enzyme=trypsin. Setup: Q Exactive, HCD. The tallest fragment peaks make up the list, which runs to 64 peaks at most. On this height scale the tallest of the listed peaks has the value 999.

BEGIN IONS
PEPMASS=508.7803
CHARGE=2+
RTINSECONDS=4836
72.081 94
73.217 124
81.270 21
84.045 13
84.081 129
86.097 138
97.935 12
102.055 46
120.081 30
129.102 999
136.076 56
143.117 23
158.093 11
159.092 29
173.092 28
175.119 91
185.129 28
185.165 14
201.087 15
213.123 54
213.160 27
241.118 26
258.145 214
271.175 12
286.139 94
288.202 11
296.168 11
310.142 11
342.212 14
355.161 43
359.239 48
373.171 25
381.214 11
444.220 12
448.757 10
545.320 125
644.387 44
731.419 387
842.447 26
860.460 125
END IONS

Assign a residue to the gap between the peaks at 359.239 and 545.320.
The interval measures 186.081 and matches tryptophan (W), residue mass 186.079.

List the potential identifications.
#1 [Carbamidomethyl]-VESVWALR (good)

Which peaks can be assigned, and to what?
175.119  y1
288.202  y2
359.239  y3
545.320  y4
644.387  y5
731.419  y6
860.460  y7
286.139  b2
373.171  b3
842.447  b7
158.093  y1-NH3
271.175  y2-NH3
342.212  y3-NH3
355.161  b3-H2O
129.102  a1
258.145  a2
185.129  int(AL)
444.220  int(SVWA)
72.081  V immonium
84.045  E-H2O immonium
86.097  L/I immonium
102.055  E immonium
159.092  W immonium

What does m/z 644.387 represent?
That's y5 at m/z 644.387, in other words the last 5 residues (VWALR), charge 1+.

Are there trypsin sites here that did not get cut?
None were missed.

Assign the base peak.
The ion observed at m/z 129.102 is a1. It represents the first residue (V), charge 1+, minus CO.

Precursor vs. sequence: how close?
By calculation the m/z is 508.7798, which means an error of +1.0 ppm.